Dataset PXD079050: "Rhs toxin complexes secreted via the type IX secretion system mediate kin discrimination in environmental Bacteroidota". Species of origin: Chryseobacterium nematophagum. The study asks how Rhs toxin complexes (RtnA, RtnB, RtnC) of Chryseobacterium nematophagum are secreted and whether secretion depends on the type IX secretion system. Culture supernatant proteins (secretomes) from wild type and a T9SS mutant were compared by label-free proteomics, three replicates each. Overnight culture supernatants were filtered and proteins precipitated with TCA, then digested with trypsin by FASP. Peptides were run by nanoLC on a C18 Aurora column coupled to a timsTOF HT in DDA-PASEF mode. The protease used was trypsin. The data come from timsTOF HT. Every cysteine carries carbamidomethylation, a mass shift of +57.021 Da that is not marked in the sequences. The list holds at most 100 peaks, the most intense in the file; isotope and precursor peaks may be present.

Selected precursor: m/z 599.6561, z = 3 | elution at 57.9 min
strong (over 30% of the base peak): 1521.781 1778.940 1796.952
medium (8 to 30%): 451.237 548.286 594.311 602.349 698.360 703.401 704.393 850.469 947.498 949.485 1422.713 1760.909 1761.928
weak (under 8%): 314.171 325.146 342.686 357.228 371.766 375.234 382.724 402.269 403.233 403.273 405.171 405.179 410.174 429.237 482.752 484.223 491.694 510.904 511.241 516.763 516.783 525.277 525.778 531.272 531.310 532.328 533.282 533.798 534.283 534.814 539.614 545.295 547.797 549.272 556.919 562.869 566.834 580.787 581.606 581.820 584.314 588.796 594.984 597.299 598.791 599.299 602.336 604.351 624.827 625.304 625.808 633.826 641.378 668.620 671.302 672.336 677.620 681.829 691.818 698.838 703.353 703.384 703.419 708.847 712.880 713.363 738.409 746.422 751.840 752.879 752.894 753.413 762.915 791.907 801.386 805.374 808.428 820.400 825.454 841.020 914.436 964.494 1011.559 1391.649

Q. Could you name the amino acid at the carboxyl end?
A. Lysine, K.

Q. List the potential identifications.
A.
- FKVKENSNFTAELAAK [99%]

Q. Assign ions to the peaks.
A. 402.269 [y4] | 531.310 [y5 +E] | 602.349 [y6 +A] | 703.401 [y7 +T] | 850.469 [y8 +F] | 964.494 [y9 +N] | 482.752 [y9²⁺] | 1422.713 [y13] | 1521.781 [y14 +V] | 825.454 [y15²⁺ +K] | 375.234 [b3 +FKV] | 746.422 [b6 +KEN] | 947.498 [b8 +SN] | 633.826 [b11²⁺ +FTA] | 698.360 [b12²⁺ +E] | 703.353 [y13-NH3²⁺] | 752.879 [y14-NH3²⁺] | 357.228 [b3-H2O] | 624.827 [b11-H2O²⁺] | 625.304 [b11-NH3²⁺] | 1796.952 [p] | 314.171 [internal-AEL] | 625.808 [b11-NH3²⁺ iso1]

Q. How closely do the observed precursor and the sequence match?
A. Compared with the calculated m/z (599.6562), the error amounts to -0.2 ppm.

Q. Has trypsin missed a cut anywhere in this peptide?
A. 2 skipped, after K2 and K4.